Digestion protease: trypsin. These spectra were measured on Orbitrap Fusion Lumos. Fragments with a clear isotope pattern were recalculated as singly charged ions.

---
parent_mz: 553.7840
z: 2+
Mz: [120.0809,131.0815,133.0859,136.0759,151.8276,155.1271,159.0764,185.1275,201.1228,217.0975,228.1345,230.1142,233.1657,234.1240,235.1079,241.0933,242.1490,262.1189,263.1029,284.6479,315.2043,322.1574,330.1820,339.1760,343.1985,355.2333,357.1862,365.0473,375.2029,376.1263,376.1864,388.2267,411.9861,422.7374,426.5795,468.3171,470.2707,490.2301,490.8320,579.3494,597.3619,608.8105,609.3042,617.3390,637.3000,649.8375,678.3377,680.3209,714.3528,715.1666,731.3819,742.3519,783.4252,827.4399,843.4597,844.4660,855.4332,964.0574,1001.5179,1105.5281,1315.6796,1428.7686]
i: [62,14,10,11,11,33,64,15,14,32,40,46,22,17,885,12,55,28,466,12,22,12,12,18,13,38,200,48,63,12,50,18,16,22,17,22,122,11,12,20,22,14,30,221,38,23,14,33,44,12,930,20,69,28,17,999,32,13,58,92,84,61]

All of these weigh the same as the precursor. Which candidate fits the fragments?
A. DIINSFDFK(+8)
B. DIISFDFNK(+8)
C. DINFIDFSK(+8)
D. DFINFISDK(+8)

D fits best.

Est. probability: 99%
Matched peaks: y7 = 844.47, y6 = 731.38, a2 = 235.11, b2 = 263.10, y5 = 617.34, y3 = 357.19, y4 = 470.27, FIN internal = 375.20, Imm-F = 120.08, b3 = 376.19, y6-NH3 = 714.35, IN internal = 228.13, b5 = 637.30, y1 = 155.13, a5 = 609.30, NF internal = 262.12, y7-NH3 = 827.44, y7++ = 422.74, y3-H2O = 339.18, NF-CO internal = 234.12, IS internal = 201.12, b4 = 490.23